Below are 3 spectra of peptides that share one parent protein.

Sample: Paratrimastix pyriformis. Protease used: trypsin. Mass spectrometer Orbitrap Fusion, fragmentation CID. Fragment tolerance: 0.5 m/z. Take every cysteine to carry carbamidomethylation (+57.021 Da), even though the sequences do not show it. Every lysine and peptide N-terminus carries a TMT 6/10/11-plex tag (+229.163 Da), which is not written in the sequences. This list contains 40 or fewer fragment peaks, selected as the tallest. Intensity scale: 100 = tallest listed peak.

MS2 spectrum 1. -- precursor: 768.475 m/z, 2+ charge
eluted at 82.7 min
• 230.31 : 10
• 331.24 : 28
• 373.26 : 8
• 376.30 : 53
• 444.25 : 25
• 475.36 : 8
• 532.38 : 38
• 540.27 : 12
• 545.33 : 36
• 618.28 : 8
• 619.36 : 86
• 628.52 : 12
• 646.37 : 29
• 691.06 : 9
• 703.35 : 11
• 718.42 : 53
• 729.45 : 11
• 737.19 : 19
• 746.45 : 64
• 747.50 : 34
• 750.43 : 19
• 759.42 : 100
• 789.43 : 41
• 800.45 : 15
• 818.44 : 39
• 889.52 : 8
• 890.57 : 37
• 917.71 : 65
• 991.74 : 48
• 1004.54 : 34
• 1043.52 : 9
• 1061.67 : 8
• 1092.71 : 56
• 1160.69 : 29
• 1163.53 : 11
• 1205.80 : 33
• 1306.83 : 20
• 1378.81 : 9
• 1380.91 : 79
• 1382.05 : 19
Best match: TLTTTAVSGVK
P(correct): 99%
Matched peaks:
  331.24 b1
  376.30 y1
  444.25 b2
  475.36 y2
  532.38 y3
  545.33 b3
  618.28 a4
  619.36 y4
  628.52 b4-H2O
  646.37 b4
  718.42 y5
  729.45 b5-H2O
  759.42 precursor-H2O++
  789.43 y6
  800.45 b6-H2O
  818.44 b6
  889.52 a7
  890.57 y7
  917.71 b7
  991.74 y8
  1004.54 b8
  1043.52 b9-H2O
  1061.67 b9
  1092.71 y9
  1160.69 b10
  1205.80 y10

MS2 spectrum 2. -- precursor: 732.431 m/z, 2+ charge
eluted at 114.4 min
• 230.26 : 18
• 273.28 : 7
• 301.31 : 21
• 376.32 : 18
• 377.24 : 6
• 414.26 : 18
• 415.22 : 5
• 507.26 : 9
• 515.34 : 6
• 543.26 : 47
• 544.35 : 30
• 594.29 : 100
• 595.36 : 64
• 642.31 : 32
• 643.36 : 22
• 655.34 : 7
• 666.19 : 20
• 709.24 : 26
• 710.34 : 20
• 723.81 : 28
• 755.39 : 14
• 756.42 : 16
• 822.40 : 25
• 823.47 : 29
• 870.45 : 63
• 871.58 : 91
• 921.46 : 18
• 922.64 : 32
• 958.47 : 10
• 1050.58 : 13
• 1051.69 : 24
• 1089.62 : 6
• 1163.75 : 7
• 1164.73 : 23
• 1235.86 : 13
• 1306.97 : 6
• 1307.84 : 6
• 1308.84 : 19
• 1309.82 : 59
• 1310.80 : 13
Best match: ALEVLDSMK
P(correct): 99%
Matched peaks:
  273.28 a1
  301.31 b1
  376.32 y1
  377.24 y1 isotope
  414.26 b2
  415.22 b2 isotope
  507.26 y2
  515.34 a3
  543.26 b3
  594.29 y3
  642.31 b4
  709.24 y4
  755.39 b5
  822.40 y5
  870.45 b6
  921.46 y6
  1050.58 y7
  1163.75 y8

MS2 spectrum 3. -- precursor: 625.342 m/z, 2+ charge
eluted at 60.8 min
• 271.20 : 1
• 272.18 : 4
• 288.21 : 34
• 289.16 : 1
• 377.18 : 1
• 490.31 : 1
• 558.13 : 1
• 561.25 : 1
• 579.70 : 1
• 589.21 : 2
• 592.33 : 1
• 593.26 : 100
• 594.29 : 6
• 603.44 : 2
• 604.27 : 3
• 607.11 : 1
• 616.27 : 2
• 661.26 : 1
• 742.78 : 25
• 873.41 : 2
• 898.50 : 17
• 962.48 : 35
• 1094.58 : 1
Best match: M(ox)LVGGSGDIR
P(correct): 99%
Matched peaks:
  288.21 y2
  377.18 b1
  604.27 y6
  616.27 precursor-H2O++
  962.48 b8

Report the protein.
T-complex protein 1 subunit zeta 2 (PAPYR_10494, A0ABQ8U8P9).

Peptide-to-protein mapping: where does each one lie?
MLVGGSGDIR (33-42), ALEVLDSMK (117-125), TLTTTAVSGVK (415-425).

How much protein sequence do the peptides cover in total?
The peptides include 30 of the 520 residues of the protein (6%).